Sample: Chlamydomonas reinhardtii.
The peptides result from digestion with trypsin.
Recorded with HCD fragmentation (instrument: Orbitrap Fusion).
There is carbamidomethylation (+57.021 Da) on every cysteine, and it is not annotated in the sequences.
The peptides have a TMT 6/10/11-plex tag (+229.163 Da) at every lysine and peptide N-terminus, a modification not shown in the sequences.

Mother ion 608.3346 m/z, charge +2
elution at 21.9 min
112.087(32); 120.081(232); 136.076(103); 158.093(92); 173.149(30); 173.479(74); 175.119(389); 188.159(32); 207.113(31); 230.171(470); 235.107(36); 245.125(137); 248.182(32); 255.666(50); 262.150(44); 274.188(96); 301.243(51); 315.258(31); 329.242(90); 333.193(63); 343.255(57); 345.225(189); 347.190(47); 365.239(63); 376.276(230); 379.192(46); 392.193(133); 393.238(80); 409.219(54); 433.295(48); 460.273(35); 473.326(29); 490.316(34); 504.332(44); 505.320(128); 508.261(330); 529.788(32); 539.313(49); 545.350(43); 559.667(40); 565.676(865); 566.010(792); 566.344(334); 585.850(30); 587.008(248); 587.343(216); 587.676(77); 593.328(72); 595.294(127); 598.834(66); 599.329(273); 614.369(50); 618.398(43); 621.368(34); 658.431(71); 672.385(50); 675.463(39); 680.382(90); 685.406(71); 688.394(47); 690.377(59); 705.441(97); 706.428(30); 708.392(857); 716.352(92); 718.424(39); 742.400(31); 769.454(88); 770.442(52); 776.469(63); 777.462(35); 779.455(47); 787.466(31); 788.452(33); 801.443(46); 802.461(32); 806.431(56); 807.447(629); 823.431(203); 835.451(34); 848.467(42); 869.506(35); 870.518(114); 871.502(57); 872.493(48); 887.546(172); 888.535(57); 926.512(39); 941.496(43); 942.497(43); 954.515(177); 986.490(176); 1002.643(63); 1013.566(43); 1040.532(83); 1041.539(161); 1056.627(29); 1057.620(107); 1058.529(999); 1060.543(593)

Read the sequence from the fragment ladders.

Charge 2+ and m/z 608.3346 put the neutral mass of the precursor at 1214.655 Da.

Starting from water plus a proton (19.018), the y series reads from the C-terminus:
y1 175.119: +156.101 = R
y2 262.150: +87.031 = S
y3 409.219: +147.069 = F
y5 621.368: +212.149 = perhaps L/I + V (order unknown)
y7 823.431: +202.063 = perhaps A + M, or D + S (order unknown)
From the last y ion to the intact peptide (MH+): 392.23 = Y with the terminal +229.16

Reading from the N-terminal end, the b series starts at a proton (1.007):
b1 393.238: +392.231 = Y with the terminal +229.16
b2 508.261: +115.023 = D
b3 595.294: +87.033 = S
b5 807.447: +212.153 = perhaps L/I + V (order unknown)
b6 954.515: +147.068 = F
b7 1041.539: +87.024 = S
MH+ less water exceeds the last b ion by 156.11, corresponding to R

Result: YDS{212.153}FSR, incomplete where a mass is shown.

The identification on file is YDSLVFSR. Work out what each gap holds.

The gap of 212.153 is LV, calculated 212.152.
Its calculated mass is 1214.650 Da, and the precursor gives 1214.655.

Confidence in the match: almost certain, 99%
Assigned peaks:
| m/z | ion |
|---|---|
| 807.45 | b5 |
| 230.17 | cleaved tag |
| 175.12 | y1 |
| 508.26 | b2 |
| 599.33 | prec-H2O^2+ |
| 120.08 | F immonium |
| 823.43 | y7 |
| 954.52 | b6 |
| 1041.54 | b7 |
| 245.13 | y2-NH3 |
| 392.19 | y3-NH3 |
| 595.29 | b3 |
| 136.08 | Y immonium |
| 158.09 | y1-NH3 |
| 393.24 | b1 |
| 365.24 | a1 |
| 409.22 | y3 |
| 779.46 | a5 |
| 262.15 | y2 |
| 621.37 | y5 |
| 112.09 | R-NH3 immonium |